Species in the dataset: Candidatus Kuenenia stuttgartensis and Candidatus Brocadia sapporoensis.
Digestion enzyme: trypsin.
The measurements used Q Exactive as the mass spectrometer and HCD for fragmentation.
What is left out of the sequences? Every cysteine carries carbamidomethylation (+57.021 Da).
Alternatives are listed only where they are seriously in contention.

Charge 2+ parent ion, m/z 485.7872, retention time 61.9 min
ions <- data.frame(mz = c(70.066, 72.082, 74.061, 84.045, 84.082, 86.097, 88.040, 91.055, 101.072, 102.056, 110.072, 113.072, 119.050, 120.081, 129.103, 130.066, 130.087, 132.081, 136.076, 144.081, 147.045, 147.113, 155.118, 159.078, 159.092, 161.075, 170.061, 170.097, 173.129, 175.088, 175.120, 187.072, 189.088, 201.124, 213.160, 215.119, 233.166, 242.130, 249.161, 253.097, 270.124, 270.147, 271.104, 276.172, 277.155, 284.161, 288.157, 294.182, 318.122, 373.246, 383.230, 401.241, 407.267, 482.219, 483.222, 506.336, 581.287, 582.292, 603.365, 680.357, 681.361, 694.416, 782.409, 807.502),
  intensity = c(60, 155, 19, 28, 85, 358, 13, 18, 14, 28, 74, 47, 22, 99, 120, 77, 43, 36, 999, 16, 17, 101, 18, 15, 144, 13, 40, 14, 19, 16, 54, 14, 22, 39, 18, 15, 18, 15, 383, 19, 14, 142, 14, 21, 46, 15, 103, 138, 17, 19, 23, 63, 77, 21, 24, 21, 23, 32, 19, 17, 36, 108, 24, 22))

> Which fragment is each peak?
72.082: V immonium, 74.061: T immonium, 84.082: K-NH3 immonium, 86.097: L/I immonium, 120.081: F immonium, 129.103: y1-H2O, 130.087: y1-NH3, 136.076: Y immonium, 147.113: y1, 173.129: internal LS-CO, 189.088: internal ST, 201.124: internal LS, 213.160: internal VL, 249.161: a2, 270.147: internal STV-H2O, 276.172: y2-H2O, 277.155: b2, 288.157: internal STV, 294.182: y2, 401.241: internal LSTV, 407.267: y3, 506.336: y4, 694.416: y6, 807.502: y7

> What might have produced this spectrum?
YLSTVLFK (99%)